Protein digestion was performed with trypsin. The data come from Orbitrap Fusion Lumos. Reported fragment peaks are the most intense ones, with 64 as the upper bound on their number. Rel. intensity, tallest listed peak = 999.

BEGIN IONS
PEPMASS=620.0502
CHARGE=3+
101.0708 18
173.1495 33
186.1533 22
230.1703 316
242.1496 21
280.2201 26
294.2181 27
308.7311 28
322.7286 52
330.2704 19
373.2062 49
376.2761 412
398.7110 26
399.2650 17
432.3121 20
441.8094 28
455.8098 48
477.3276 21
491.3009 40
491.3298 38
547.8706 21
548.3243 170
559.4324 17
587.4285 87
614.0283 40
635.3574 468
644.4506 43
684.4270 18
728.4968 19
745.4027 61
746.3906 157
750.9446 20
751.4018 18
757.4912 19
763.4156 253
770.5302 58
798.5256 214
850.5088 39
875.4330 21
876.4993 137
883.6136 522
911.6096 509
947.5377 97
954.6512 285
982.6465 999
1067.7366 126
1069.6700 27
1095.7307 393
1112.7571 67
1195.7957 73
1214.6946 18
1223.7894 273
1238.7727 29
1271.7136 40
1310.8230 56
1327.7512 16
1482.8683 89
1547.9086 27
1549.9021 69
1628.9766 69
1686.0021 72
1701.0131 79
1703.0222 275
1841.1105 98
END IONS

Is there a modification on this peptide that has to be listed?
Yes, it is modified: a TMT 6/10/11-plex tag on the N-terminus, a TMT 6/10/11-plex tag on K1 and a TMT 6/10/11-plex tag on K12.

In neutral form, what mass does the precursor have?
By the relation M = (m/z − 1.00728) × 3, M is 1857.129 Da.

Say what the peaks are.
{"376.28": "y1", "491.30": "y2", "548.32": "y3", "635.36": "y4", "763.42": "y5", "876.50": "y6", "947.54": "y7", "1214.69": "y10", "1271.71": "y11", "587.43": "b1", "294.22": "b1(2+)", "644.45": "b2", "322.73": "b2(2+)", "798.53": "b4", "911.61": "b5", "982.65": "b6", "1095.73": "b7", "1223.79": "b8", "1310.82": "b9", "684.43": "b10(2+)", "1482.87": "b11", "745.40": "y5-18", "746.39": "y5-17", "373.21": "y5-18(2+)", "559.43": "a1", "770.53": "a4", "883.61": "a5", "954.65": "a6", "1067.74": "a7", "1195.80": "a8", "242.15": "internal-IQ", "101.07": "immonium Q", "230.17": "intact tag"}

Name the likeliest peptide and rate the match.
  (tmt)-K(tmt)GPGLAIQSGDK(tmt) 0.99

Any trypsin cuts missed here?
No cut occurred after K1, so the count is 1.

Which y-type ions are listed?
y1, y2, y3, y4, y5, y6, y7, y10 and y11.

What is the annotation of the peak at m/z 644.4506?
The peak at m/z 644.4506 belongs to b2, i.e. the first 2 residues (KG), charge 1+.